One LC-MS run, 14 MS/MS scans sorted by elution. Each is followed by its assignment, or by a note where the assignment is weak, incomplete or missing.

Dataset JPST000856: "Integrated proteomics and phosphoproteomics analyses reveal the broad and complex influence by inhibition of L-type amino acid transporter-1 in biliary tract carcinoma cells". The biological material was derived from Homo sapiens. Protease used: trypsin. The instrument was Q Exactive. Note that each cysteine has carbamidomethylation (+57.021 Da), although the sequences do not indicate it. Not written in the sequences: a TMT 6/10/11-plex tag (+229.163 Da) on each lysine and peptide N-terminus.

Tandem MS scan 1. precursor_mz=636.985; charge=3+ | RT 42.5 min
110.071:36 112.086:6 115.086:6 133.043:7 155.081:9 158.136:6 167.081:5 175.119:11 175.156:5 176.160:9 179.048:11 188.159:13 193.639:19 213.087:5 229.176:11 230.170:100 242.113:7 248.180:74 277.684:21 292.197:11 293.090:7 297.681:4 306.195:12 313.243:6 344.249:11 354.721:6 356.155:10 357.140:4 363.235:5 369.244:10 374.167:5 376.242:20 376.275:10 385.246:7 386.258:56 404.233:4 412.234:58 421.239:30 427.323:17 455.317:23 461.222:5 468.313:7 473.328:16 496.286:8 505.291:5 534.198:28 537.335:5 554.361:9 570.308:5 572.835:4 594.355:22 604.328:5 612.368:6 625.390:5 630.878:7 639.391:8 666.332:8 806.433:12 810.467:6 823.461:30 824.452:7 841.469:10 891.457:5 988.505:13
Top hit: RVS(ph)GPDPKPGSNC
Confidence: long shot
Ion assignments: 230.170 -> cleaved tag | 412.234 -> b6-H3PO4++ | 823.461 -> b6-H3PO4 | 534.198 -> y5 | 277.684 -> b3-H3PO4++ | 193.639 -> b1++ | 988.505 -> y7 | 306.195 -> b4-H3PO4++ | 179.048 -> y1 | 356.155 -> int. PGSN | 554.361 -> b3-H3PO4 | 639.391 -> b8-H3PO4++ | 133.043 -> imm. C(cam) | 293.090 -> y2 | 468.313 -> b2-NH3 | 242.113 -> int. PGS | 354.721 -> b5-H3PO4++ | 810.467 -> int. PKPGSN | 112.086 -> imm. R-NH3 | 891.457 -> y6 | 604.328 -> prec-H3PO4+++ | 461.222 -> b6++

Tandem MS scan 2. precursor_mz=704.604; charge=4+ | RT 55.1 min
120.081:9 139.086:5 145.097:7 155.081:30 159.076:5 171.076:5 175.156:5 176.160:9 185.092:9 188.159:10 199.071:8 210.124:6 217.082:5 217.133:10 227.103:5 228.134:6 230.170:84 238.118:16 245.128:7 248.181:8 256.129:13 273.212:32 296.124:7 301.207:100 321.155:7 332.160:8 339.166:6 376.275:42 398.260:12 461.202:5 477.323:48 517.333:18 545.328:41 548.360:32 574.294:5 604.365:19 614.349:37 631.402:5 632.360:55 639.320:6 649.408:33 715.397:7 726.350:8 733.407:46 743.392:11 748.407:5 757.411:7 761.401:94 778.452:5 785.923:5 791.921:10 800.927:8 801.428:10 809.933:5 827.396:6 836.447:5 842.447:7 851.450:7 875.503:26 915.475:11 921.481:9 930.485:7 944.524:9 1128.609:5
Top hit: APFSEPGTTSTQRPSS(ph)PETATK
Confidence: very likely
Runners-up: APFSEPGTTSTQRPS(ph)SPETATK [long shot]
PTMs: phosphorylation on S16
Protein's organism: Homo sapiens
Ion assignments, assuming the first: 301.207 -> b1 | 761.401 -> b5 | 230.170 -> cleaved tag | 632.360 -> b4 | 477.323 -> y2 | 733.407 -> a5 | 376.275 -> y1 | 545.328 -> b3 | 614.349 -> b4-H2O | 649.408 -> y4 | 548.360 -> y3 | 273.212 -> a1 | 155.081 -> int. PG | 875.503 -> y6 | 604.365 -> a4 | 517.333 -> a3 | 238.118 -> int. PGT-H2O | 256.129 -> int. PGT | 398.260 -> b2 | 743.392 -> b5-H2O | 915.475 -> b7 | 801.428 -> y13-H3PO4++ isotope | 217.133 -> int. PF-CO | 944.524 -> y7-H3PO4 | 120.081 -> imm. F | 185.092 -> int. PS | 800.927 -> y13-H3PO4++ | 199.071 -> int. SE-H2O | 332.160 -> int. PFS | 930.485 -> y16-H3PO4++ | 757.411 -> y12-H3PO4++ | 851.450 -> y14-H3PO4++ | 245.128 -> int. PF | 461.202 -> int. PFSE | 631.402 -> y4-H2O | 227.103 -> int. EP | 1128.609 -> y9-H3PO4 | 159.076 -> int. GT | 217.082 -> int. SE | 778.452 -> y5

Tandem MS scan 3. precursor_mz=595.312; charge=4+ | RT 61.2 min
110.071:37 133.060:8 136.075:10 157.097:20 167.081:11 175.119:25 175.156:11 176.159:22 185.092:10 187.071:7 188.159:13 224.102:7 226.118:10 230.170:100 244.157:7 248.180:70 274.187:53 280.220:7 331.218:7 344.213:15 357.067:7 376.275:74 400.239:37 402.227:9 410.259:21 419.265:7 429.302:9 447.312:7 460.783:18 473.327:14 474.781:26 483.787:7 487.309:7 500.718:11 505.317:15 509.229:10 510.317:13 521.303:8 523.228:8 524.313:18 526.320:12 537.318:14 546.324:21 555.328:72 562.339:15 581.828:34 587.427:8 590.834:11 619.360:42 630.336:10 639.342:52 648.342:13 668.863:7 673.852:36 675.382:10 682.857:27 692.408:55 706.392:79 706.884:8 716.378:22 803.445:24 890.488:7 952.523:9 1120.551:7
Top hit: KYS(ph)EVDDSLPSGGEK
Confidence: near certain
PTMs: phosphorylation on S3
Protein's organism: Homo sapiens
Ion assignments: 230.170 -> cleaved tag | 706.392 -> y5 | 376.275 -> y1 | 639.342 -> b7-H3PO4++ | 619.360 -> y4 | 581.828 -> b6-H3PO4++ | 682.857 -> b8-H3PO4++ | 474.781 -> b4-H3PO4++ | 803.445 -> y6 | 410.259 -> b3-H3PO4++ | 524.313 -> b5-H3PO4++ | 505.317 -> y2 | 562.339 -> y3 | 136.075 -> imm. Y | 402.227 -> y6++ | 587.427 -> b1 | 244.157 -> y2-H2O++ | 487.309 -> y2-H2O

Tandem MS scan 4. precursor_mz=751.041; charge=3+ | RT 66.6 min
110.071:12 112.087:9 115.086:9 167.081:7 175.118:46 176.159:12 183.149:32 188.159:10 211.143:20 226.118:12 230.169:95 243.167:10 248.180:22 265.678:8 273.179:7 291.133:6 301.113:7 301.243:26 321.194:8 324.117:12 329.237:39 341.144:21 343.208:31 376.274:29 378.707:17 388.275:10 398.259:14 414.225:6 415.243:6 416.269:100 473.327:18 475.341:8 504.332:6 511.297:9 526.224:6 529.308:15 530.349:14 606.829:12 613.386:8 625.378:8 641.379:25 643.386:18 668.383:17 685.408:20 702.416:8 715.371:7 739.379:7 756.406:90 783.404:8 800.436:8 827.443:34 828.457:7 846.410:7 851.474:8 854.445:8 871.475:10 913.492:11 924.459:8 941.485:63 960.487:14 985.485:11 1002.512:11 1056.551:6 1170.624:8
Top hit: VSPQDANPLMAN(deam)GT(ph)LTRR
Confidence: very likely
PTMs: deamidation on N12 and phosphorylation on T14
Protein's organism: Homo sapiens
Ion assignments: 416.269 -> b2 | 230.169 -> cleaved tag | 756.406 -> b5 | 941.485 -> b7 | 175.118 -> y1 | 329.237 -> b1 | 827.443 -> b6 | 183.149 -> int. PL-CO | 343.208 -> y6-H3PO4++ | 301.243 -> a1 | 641.379 -> b4 | 341.144 -> int. PQD | 685.408 -> y6-H3PO4 | 211.143 -> int. PL | 398.259 -> b2-H2O | 606.829 -> y11-H3PO4++ | 226.118 -> int. PQ | 913.492 -> a7 | 1002.512 -> y9-H3PO4 | 871.475 -> y8-H3PO4 | 388.275 -> a2 | 112.087 -> imm. R-NH3 | 800.436 -> y7-H3PO4 | 613.386 -> a4 | 924.459 -> b7-NH3 | 739.379 -> b5-NH3 | 273.179 -> y4++ | 301.113 -> int. DAN | 526.224 -> int. PQDAN | 415.243 -> y3-NH3

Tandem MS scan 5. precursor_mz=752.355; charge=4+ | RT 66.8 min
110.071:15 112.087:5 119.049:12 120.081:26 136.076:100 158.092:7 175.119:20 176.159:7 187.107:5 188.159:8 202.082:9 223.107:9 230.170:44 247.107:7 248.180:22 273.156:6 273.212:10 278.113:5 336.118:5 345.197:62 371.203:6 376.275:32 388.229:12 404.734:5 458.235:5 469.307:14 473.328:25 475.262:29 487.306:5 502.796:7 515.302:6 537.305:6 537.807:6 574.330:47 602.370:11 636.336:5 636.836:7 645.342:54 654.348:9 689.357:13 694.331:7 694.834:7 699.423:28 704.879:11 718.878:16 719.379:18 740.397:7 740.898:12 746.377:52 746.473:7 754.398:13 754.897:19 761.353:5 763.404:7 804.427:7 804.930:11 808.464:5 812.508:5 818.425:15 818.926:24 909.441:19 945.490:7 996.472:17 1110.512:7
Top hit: N(deam)GLHRPVS(ph)TDFAQYNSYGDVSGGVR
Confidence: very likely
PTMs: deamidation on N1 and phosphorylation on S8
Protein's organism: Homo sapiens
Ion assignments: 136.076 -> imm. Y | 345.197 -> b1 | 645.342 -> b10-H3PO4++ | 746.377 -> y8 | 574.330 -> y6 | 230.170 -> cleaved tag | 475.262 -> y5 | 120.081 -> imm. F | 818.926 -> b13-H3PO4++ isotope | 175.119 -> y1 | 909.441 -> y9 | 754.897 -> b12-H3PO4++ isotope | 719.379 -> b11-H3PO4++ isotope | 996.472 -> y10 | 718.878 -> b11-H3PO4++ | 818.425 -> b13-H3PO4++ | 110.071 -> imm. H | 754.398 -> b12-H3PO4++ | 689.357 -> y7 | 388.229 -> y4 | 202.082 -> int. NS | 1110.512 -> y11 | 158.092 -> y1-NH3 | 694.834 -> b10++ isotope | 694.331 -> b10++ | 502.796 -> b7++ | 371.203 -> y4-NH3 | 515.302 -> b3 | 537.807 -> b8-H3PO4++ isotope | 537.305 -> b8-H3PO4++ | 458.235 -> y5-NH3 | 336.118 -> int. YGD | 404.734 -> b5++ | 112.087 -> imm. R-NH3 | 278.113 -> int. YN | 487.306 -> a3 | 187.107 -> int. VS | 808.464 -> b5

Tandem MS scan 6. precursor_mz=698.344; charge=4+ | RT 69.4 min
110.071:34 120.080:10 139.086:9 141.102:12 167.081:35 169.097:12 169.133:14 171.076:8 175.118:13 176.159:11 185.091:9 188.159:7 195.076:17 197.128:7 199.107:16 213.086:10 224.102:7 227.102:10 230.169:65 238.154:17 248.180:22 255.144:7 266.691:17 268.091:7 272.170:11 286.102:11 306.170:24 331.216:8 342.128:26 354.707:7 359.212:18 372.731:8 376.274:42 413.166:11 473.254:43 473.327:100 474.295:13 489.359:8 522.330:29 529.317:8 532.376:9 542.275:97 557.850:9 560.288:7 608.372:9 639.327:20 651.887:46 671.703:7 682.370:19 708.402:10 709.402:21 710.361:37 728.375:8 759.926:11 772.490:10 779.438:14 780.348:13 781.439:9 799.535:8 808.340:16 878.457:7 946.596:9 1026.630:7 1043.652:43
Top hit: ENS(ph)PAVS(ph)PTTN(deam)STAPFGLKPR
Confidence: very likely
PTMs: phosphorylation on S3, phosphorylation on S7 and deamidation on N11
Protein's organism: Homo sapiens
Ion assignments: 542.275 -> b3-H3PO4 | 230.169 -> cleaved tag | 651.887 -> y10++ | 1043.652 -> y7 | 473.254 -> b2 | 710.361 -> b5-H3PO4 | 522.330 -> y7++ | 709.402 -> y11++ | 639.327 -> b4-H3PO4 | 359.212 -> b1 | 199.107 -> int. PT | 808.340 -> b5 | 780.348 -> a5 | 175.118 -> y1 | 169.097 -> int. PA | 141.102 -> int. PA-CO | 272.170 -> y2 | 759.926 -> y12++ | 120.080 -> imm. F | 772.490 -> int. PFGLK | 946.596 -> y6 | 608.372 -> y9++ | 557.850 -> y8++ | 331.216 -> a1 | 799.535 -> y5 | 1026.630 -> y7-NH3 | 255.144 -> y2-NH3

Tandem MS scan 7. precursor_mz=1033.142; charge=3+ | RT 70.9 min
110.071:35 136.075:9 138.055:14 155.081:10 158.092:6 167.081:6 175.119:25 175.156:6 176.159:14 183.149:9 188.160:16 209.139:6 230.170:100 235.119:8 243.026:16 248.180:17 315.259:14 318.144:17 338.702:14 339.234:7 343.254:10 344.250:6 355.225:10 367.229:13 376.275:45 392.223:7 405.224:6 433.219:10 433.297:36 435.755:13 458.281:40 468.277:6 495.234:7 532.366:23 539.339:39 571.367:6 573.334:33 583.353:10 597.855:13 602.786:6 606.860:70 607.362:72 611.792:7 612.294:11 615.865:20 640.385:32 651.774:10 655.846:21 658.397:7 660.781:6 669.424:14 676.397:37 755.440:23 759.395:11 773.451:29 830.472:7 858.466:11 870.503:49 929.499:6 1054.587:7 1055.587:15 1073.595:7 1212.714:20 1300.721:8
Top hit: RS(ph)QSS(ph)S(ph)QGDNPLAPGYLPPHYK
Confidence: long shot
Runners-up: RS(ph)QS(ph)S(ph)SQGDNPLAPGYLPPHYK [long shot]; RS(ph)QS(ph)SS(ph)QGDNPLAPGYLPPHYK [long shot]; RSQS(ph)S(ph)S(ph)QGDNPLAPGYLPPHYK [long shot]
Ion assignments, assuming the first: 230.170 -> cleaved tag | 870.503 -> y5 | 376.275 -> y1 | 539.339 -> y2 | 676.397 -> y3 | 110.071 -> imm. H | 773.451 -> y4 | 755.440 -> y4-H2O | 318.144 -> int. PGY | 338.702 -> y3++ | 435.755 -> y5++ | 583.353 -> b3-H3PO4 | 136.075 -> imm. Y | 1300.721 -> y9 | 495.234 -> int. PPHY

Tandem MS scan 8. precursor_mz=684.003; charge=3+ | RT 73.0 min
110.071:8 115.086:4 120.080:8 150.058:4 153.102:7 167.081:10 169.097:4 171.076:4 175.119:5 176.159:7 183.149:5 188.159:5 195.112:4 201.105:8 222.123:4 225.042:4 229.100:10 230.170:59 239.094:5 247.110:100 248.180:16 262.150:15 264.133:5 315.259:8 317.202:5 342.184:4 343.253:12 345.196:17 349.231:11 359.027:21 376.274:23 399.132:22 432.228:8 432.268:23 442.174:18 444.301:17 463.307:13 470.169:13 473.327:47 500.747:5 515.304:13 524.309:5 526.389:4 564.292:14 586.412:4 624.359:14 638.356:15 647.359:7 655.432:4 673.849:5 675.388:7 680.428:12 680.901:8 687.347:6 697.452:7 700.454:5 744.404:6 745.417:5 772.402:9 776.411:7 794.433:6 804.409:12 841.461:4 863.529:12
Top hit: LTPRPS(ph)PSPMIESTPM
Confidence: very likely
Runners-up: LTPRPSPS(ph)PMIESTPM [long shot]
PTMs: phosphorylation on S6
Protein's organism: Homo sapiens
Ion assignments, assuming the first: 247.110 -> y2 | 230.170 -> cleaved tag | 432.268 -> b6-H3PO4++ | 444.301 -> b2 | 638.356 -> b10-H3PO4++ | 564.292 -> b8-H2O++ | 680.428 -> b4-NH3 | 343.253 -> b1 | 863.529 -> b6-H3PO4 | 349.231 -> b4++ | 229.100 -> y2-H2O | 315.259 -> a1 | 697.452 -> b4 | 687.347 -> b10++ | 524.309 -> b8-H3PO4++ | 342.184 -> int. PMI | 150.058 -> y1

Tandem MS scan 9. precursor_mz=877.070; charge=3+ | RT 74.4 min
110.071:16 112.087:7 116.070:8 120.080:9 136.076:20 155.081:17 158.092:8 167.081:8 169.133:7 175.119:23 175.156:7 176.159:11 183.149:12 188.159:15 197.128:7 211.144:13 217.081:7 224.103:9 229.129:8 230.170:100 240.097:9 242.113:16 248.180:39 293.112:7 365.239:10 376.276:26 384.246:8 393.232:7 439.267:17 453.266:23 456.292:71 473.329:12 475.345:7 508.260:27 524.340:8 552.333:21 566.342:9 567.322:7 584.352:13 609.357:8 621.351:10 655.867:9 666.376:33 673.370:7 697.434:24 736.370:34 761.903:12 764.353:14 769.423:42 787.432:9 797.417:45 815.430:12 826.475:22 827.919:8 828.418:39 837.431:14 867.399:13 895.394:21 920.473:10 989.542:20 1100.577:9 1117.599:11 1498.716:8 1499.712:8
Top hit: PGS(ph)VGGMPGSCSEQYELQPLAR
Confidence: near certain
PTMs: phosphorylation on S3
Protein's organism: Homo sapiens
Ion assignments: 230.170 -> cleaved tag | 456.292 -> y4 | 797.417 -> b7-H3PO4 | 666.376 -> b6-H3PO4 | 697.434 -> y6 | 175.119 -> y1 | 453.266 -> b3-H3PO4 | 826.475 -> y7 | 895.394 -> b7 | 552.333 -> b4-H3PO4 | 136.076 -> imm. Y | 989.542 -> y8 | 439.267 -> y4-NH3 | 242.113 -> int. PGS | 764.353 -> b6 | 584.352 -> y5 | 867.399 -> a7 | 1117.599 -> y9 | 1100.577 -> y9-NH3 | 224.103 -> int. PGS-H2O | 384.246 -> b2 | 158.092 -> y1-NH3 | 609.357 -> b5-H3PO4 | 229.129 -> y2-NH3 | 567.322 -> y5-NH3 | 112.087 -> imm. R-NH3

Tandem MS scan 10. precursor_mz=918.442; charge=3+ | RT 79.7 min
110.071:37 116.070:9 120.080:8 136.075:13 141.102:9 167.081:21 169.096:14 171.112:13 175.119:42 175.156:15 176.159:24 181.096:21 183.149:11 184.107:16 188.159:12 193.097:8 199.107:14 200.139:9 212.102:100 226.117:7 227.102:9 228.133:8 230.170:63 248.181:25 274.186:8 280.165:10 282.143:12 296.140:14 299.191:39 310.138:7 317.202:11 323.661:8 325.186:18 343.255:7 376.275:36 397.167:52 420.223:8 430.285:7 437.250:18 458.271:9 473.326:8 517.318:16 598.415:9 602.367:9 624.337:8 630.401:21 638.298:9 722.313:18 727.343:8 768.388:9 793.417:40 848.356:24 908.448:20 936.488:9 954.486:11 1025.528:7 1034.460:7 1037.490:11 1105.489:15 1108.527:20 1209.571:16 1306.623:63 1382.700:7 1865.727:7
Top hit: S(ph)PPMGSVSAPNLPTAEDNLEYVR
Confidence: near certain
PTMs: phosphorylation on S1
Protein's organism: Homo sapiens
Ion assignments: 1306.623 -> y11 | 230.170 -> cleaved tag | 397.167 -> b1 | 175.119 -> y1 | 793.417 -> y6 | 848.356 -> b6-H2O | 908.448 -> y7 | 1108.527 -> y9 | 722.313 -> b4 | 437.250 -> y3 | 325.186 -> int. PNL | 1209.571 -> y10 | 1105.489 -> b9-H2O | 136.075 -> imm. Y | 954.486 -> b8-H3PO4 | 1037.490 -> y8 | 768.388 -> b6-H3PO4 | 624.337 -> b4-H3PO4 | 420.223 -> y3-NH3 | 274.186 -> y2 | 1034.460 -> b8-H2O | 1025.528 -> b9-H3PO4

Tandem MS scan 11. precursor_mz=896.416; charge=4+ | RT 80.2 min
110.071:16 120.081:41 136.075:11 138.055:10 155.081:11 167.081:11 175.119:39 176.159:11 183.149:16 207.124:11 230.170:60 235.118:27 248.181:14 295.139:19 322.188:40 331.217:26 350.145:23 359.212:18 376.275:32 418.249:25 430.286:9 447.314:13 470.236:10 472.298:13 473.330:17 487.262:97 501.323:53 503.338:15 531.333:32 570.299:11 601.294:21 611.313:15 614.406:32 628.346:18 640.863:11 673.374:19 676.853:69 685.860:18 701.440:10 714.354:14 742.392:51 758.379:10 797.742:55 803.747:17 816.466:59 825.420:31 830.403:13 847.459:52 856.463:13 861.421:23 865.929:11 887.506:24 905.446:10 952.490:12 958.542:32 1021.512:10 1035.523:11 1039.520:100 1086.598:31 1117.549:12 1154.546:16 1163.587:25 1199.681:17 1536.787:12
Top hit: TVAISDAAQLPHDYCTT(ph)PGGTLFSTT(ph)PGGTR via the M+1 peak
Confidence: toss-up
Runners-up: TVAISDAAQLPHDY(ph)CTTPGGTLFSTT(ph)PGGTR via the M+1 peak [long shot]; TVAISDAAQLPHDYCTTPGGT(ph)LFSTT(ph)PGGTR via the M+1 peak [long shot]; TVAISDAAQLPHDYCT(ph)TPGGTLFSTT(ph)PGGTR via the M+1 peak [long shot]
Ion assignments, assuming the first: 487.262 -> y5 | 230.170 -> cleaved tag | 816.466 -> b6 | 501.323 -> b3 | 120.081 -> imm. F | 175.119 -> y1 | 958.542 -> b8 | 614.406 -> b4 | 1086.598 -> b9 | 331.217 -> b1 | 887.506 -> b7 | 350.145 -> int. PHD | 1199.681 -> b10 | 473.330 -> a3 | 110.071 -> imm. H | 136.075 -> imm. Y | 570.299 -> y6-H3PO4 | 758.379 -> y8-H3PO4 | 905.446 -> y9-H3PO4 | 701.440 -> b5 | 470.236 -> y5-NH3 | 430.286 -> b2

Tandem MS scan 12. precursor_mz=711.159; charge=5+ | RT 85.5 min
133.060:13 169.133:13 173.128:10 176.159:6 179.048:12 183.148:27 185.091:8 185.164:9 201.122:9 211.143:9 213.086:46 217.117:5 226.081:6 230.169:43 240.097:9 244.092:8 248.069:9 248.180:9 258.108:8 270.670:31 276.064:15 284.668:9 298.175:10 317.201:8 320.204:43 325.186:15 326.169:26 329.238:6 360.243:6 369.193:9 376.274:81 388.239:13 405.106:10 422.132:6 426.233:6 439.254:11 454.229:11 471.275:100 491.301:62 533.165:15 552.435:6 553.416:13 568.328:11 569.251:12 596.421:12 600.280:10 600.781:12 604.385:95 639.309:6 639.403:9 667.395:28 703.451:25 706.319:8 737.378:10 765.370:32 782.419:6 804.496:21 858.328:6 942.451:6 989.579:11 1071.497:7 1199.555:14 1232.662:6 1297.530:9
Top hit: SAT(ph)PVNCEQPDILVSSTPINEGQTVLDK via the M+1 peak
Confidence: very likely
PTMs: phosphorylation on T3
Protein's organism: Homo sapiens
Ion assignments: 471.275 -> b3-H3PO4 | 604.385 -> y3 | 376.274 -> y1 | 491.301 -> y2 | 213.086 -> int. PD | 230.169 -> cleaved tag | 765.370 -> b5 | 667.395 -> b5-H3PO4 | 183.148 -> int. PI-CO | 326.169 -> int. PDI | 703.451 -> y4 | 804.496 -> y5 | 325.186 -> int. PIN | 388.239 -> b2 | 569.251 -> b3 | 454.229 -> int. QPDI | 568.328 -> b4-H3PO4 | 989.579 -> y7 | 439.254 -> int. PDIL | 737.378 -> a5 | 173.128 -> int. TV-CO | 240.097 -> int. EQ-H2O | 211.143 -> int. PI | 201.122 -> int. TV | 258.108 -> int. EQ | 317.201 -> b1 | 244.092 -> int. NE | 185.091 -> int. PD-CO | 426.233 -> int. TPIN | 1232.662 -> y9 | 360.243 -> a2 | 226.081 -> int. NE-H2O | 639.309 -> int. PINEGQ

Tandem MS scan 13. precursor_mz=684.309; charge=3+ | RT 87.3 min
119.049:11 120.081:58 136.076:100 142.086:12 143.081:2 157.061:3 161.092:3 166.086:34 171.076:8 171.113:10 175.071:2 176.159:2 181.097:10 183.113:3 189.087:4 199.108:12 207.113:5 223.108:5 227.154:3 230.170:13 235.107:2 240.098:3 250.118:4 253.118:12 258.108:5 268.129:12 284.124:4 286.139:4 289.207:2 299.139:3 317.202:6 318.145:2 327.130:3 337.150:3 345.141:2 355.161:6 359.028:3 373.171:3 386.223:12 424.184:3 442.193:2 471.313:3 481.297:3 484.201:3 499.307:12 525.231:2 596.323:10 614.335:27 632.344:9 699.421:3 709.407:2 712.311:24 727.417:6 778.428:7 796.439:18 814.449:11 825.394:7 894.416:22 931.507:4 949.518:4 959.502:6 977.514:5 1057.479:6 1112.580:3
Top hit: SS(ph)LDLSYYPTSSSTSF
Confidence: near certain
PTMs: phosphorylation on S2
Protein's organism: Homo sapiens
Ion assignments: 136.076 -> imm. Y | 120.081 -> imm. F | 166.086 -> y1 | 614.335 -> b4-H3PO4 | 712.311 -> b4 | 894.416 -> b6-H2O | 230.170 -> cleaved tag | 253.118 -> y2 | 499.307 -> b3-H3PO4 | 386.223 -> b2-H3PO4 | 199.108 -> int. PT | 268.129 -> int. PTS-H2O | 814.449 -> b6-H3PO4 | 171.113 -> int. PT-CO | 181.097 -> int. PT-H2O | 171.076 -> int. TS-H2O | 825.394 -> b5 | 727.417 -> b5-H3PO4 | 1057.479 -> b7-H2O | 317.202 -> b1 | 977.514 -> b7-H3PO4 | 189.087 -> int. TS | 286.139 -> int. PTS | 161.092 -> int. TS-CO | 373.171 -> int. PTSS | 484.201 -> b2 | 157.061 -> int. SS-H2O | 424.184 -> int. YYP | 289.207 -> a1 | 235.107 -> y2-H2O | 175.071 -> int. SS | 525.231 -> int. YYPT

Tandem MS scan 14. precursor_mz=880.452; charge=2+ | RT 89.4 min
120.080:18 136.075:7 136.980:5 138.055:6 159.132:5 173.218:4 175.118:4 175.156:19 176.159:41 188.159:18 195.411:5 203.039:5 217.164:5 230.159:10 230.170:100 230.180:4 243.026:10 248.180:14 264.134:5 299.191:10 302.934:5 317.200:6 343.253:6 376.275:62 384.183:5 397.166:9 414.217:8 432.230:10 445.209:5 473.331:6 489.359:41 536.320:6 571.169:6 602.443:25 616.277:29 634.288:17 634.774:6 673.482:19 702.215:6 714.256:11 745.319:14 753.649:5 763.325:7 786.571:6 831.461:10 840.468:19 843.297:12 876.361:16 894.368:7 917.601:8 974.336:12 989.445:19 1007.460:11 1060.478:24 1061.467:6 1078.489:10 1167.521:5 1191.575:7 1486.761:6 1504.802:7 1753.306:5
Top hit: SDS(ph)DEMLAILK
Confidence: very likely
Runners-up: S(ph)DSDEMLAILK [long shot]
PTMs: phosphorylation on S3
Protein's organism: Homo sapiens
Ion assignments, assuming the first: 230.170 -> cleaved tag | 376.275 -> y1 | 489.359 -> y2 | 616.277 -> b4-H3PO4 | 602.443 -> y3 | 1060.478 -> b8-H3PO4 | 673.482 -> y4 | 989.445 -> b7-H3PO4 | 876.361 -> b6-H3PO4 | 745.319 -> b5-H3PO4 | 974.336 -> b6 | 843.297 -> b5 | 714.256 -> b4 | 831.461 -> prec-H3PO4++ | 432.230 -> b2 | 414.217 -> b2-H2O | 917.601 -> y6 | 317.200 -> b1 | 786.571 -> y5 | 445.209 -> int. EMLA